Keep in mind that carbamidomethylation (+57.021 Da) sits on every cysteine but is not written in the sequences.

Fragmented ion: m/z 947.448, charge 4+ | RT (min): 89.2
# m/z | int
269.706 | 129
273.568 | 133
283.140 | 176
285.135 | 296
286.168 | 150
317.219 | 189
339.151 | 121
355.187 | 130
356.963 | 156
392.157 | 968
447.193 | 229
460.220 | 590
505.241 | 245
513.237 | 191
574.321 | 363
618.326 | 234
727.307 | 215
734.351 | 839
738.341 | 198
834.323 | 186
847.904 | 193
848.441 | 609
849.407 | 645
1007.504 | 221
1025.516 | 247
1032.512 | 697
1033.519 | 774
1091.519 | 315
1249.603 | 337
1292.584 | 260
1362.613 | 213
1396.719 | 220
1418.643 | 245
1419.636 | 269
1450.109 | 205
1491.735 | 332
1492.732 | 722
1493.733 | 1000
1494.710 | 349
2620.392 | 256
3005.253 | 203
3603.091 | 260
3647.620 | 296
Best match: NNYILMVEGGIPQGTEYFLTQGPNAETGAEECRK (toss-up, 60%); none of these (toss-up, 40%)
Explained peaks:
mz,ion
392.157,b3
505.241,b4
618.326,b5
848.441,b7
1091.519,b10
1418.643,y13
1419.636,y13+i

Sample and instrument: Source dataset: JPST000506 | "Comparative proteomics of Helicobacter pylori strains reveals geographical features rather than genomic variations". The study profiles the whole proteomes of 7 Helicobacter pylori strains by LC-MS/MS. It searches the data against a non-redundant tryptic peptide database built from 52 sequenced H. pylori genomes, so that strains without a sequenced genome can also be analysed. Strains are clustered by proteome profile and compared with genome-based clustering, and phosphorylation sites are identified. Recorded for this sample: organism: Helicobacter pylori. The sample was digested using trypsin.